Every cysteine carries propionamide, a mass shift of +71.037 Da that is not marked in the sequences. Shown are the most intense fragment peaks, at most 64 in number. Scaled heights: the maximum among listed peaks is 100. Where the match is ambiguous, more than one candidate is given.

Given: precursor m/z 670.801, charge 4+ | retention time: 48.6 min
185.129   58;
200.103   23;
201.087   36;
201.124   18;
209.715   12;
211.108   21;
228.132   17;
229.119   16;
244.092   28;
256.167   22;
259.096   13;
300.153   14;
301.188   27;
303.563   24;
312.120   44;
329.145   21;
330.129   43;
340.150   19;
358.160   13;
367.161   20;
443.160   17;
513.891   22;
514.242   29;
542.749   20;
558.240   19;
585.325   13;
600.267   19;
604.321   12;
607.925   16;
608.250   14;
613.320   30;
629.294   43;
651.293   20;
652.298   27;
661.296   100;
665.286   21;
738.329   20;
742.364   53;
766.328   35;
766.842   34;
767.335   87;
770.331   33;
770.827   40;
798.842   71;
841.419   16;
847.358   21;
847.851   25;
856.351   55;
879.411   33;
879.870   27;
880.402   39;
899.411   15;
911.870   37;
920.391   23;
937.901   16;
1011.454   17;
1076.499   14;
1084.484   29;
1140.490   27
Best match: ALAEEVEVQDGPNEDGEM[Oxidation]FM[Oxidation]RPGK (confidence 99%)
Modifications: oxidation on M18 and oxidation on M20
Elemental formula: C111H174N30O43S2
Calculated mass: 2679.1792 Da
Intensity explained: 50%
Protein: Cytochrome c1, heme protein, mitochondrial (CYC1, P00125)
Residues: 147-170
Order not shown by the fragments: A1-L2, P12-E14, G16-E17, M18-F19, M20-R21, P22-K24
Matched peaks:
798.842: y14++
185.129: b2
856.351: y15++
742.364: b7
312.120: AEE-H2O internal
330.129: AEE internal
770.827: y13++ isotope
911.870: y16-NH3++
766.842: y14-CH4SO++
770.331: y13++
613.320: b6
1084.484: y9
514.242: b5
301.188: y3
847.851: y15-NH3++
920.391: y16++
513.891: y13+++
256.167: b3
847.358: y15-H2O++
542.749: y9++
738.329: y13-CH4SO++
600.267: y10++
340.150: EEV-H2O internal
841.419: b8
300.153: y7+++
358.160: EEV internal
585.325: a6
604.321: y5

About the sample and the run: The analysed material came from Bos taurus. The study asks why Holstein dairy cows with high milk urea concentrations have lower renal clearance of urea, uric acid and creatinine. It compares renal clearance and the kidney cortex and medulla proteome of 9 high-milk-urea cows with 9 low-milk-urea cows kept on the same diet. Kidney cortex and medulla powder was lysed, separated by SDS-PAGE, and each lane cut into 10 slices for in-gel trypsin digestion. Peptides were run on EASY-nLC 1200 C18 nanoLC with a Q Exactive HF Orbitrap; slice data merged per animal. Peptides were produced with trypsin as the protease. Instrument: Q Exactive HF.